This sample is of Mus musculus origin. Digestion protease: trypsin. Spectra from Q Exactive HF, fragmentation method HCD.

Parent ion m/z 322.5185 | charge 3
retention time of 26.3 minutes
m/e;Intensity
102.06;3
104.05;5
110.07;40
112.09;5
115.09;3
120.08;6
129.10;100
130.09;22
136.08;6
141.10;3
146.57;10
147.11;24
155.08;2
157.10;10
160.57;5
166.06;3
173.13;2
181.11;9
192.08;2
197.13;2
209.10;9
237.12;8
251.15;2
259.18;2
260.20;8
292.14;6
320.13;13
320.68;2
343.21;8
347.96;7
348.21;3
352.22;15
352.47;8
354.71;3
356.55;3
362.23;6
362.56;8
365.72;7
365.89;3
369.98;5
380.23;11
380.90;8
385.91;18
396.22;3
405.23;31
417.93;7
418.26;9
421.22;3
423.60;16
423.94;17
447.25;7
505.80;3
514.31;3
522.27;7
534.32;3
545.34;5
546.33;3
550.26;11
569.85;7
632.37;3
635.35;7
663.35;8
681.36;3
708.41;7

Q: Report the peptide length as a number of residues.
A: A total of 8 residues.

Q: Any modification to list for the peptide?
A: The answer is no.

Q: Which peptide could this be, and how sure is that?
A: GVTYRELK
Assignment confidence: high, 98%
Close rivals: none

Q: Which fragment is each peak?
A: 147.11 [y1], 260.20 [y2], 545.34 [y4], 708.41 [y5], 354.71 [y5++], 405.23 [y6++], 157.10 [b2], 130.09 [y1-NH3], 396.22 [y6-H2O++], 129.10 [a2], 421.22 [internal TYR], 550.26 [internal TYRE], 102.06 [E immonium], 112.09 [R-NH3 immonium], 136.08 [Y immonium]

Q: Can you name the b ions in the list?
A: b2.

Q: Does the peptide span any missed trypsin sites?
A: 1, C-terminal to R5.